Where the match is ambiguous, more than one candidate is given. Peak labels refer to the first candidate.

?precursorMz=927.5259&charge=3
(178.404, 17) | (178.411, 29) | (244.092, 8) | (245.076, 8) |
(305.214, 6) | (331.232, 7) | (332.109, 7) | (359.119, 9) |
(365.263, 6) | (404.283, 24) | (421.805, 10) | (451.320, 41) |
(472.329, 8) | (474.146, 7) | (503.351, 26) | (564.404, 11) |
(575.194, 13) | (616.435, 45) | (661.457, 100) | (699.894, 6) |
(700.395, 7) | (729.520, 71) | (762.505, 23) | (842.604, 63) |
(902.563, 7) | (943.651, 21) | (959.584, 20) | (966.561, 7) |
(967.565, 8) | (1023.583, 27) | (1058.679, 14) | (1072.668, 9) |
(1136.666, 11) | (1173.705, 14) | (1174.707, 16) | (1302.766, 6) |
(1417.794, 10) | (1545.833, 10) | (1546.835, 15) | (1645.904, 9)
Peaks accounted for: {"244.092": "internal DQ", "245.076": "internal DE", "305.214": "tag ion", "331.232": "y3²⁺", "332.109": "internal TDD", "359.119": "internal DDQ", "404.283": "b1", "451.320": "y1", "474.146": "internal DDQD", "503.351": "b2", "564.404": "y2", "616.435": "b3", "661.457": "y3", "729.520": "b4", "762.505": "y4", "842.604": "b5", "902.563": "y6-CH4SO", "943.651": "b6", "959.584": "y7-CH4SO", "966.561": "y6", "967.565": "y6 iso1", "1023.583": "y7", "1058.679": "b7", "1072.668": "y8-CH4SO", "1136.666": "y8", "1173.705": "b8", "1174.707": "b8 iso1", "1545.833": "b11", "1546.835": "b11 iso1"}
Suggested sequence: (tmtpro)-VVLLLTDDQDEVLGGM(ox)TPLK(tmtpro)
Reliability: secure, 99%
Other contenders: n/a
Molecular formula: C111[13C]14H212N24[15N]4O39S; Calculated monoisotopic mass: 2779.5538 Da; Precursor mass error: +0.7 ppm; Matched intensity: 84%; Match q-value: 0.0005; Protein match: N-acetylglucosamine-6-sulfatase (GNS, P15586); Residues: 49-68; Peptide ends: one end was not made by the enzyme; Residues whose order the peaks leave open: Q9-E11, G15-M16

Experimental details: This sample is of Homo sapiens origin. Experimental condition: strain: HCT116; material: cell lysate; extract: soluble fraction after 48-58 °C heat gradient; multiplexed treatments: water control, O-acetyl-ADP-ribose, ADP-ribose, nicotinamide, NAD, AMP (1 mM each). enzyme=trypsin. Spectra from Orbitrap Fusion Lumos, fragmentation method HCD.